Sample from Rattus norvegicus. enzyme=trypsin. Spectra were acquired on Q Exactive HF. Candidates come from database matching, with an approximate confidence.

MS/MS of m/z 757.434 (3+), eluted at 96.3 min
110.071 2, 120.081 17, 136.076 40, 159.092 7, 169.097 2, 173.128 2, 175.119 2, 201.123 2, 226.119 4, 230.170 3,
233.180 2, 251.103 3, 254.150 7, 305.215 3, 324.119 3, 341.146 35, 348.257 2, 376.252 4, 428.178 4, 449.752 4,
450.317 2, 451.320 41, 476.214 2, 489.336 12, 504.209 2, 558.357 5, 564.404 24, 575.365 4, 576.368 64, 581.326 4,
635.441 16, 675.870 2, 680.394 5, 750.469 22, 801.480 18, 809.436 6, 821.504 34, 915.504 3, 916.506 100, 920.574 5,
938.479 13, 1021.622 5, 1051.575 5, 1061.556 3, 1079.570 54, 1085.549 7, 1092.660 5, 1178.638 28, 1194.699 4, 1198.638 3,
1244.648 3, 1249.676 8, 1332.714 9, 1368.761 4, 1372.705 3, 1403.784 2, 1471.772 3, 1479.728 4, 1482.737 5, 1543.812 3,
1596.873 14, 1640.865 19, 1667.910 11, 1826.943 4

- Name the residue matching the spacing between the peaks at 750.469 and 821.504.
  The distance between the peaks is 71.035, which fits the residue mass of alanine (A), 71.037.

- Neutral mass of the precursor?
  2269.280 Da = 3 × (m/z − 1.00728).

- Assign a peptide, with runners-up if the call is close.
  (tmtpro)-ALSPQDYVATVADALK(tmtpro)
How sure: 99%

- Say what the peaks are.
  - 136.076: imm(Y)
- 173.128: LS-CO internal
- 201.123: LS internal
- 226.119: PQ internal
- 305.215: intact tag
- 341.146: PQD internal
- 348.257: a1
- 376.252: b1
- 428.178: SPQD internal
- 451.320: y1
- 489.336: b2
- 504.209: PQDY internal
- 558.357: b3-H2O
- 564.404: y2
- 576.368: b3
- 635.441: y3
- 750.469: y4
- 801.480: b5
- 821.504: y5
- 916.506: b6
- 920.574: y6
- 1021.622: y7
- 1051.575: a7
- 1061.556: b7-H2O
- 1079.570: b7
- 1092.660: y8
- 1178.638: b8
- 1249.676: b9
- 1332.714: b10-H2O

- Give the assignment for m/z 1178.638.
  The peak at m/z 1178.638 is assigned to b8, which represents the first 8 residues (ALSPQDYV), charge 1+.

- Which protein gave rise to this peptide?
  Solute carrier family 12 member 9 (Slc12a9, Q66HR0), residues 677 to 692.

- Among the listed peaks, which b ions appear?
  b1, b2, b3, b5, b6, b7, b8 and b9.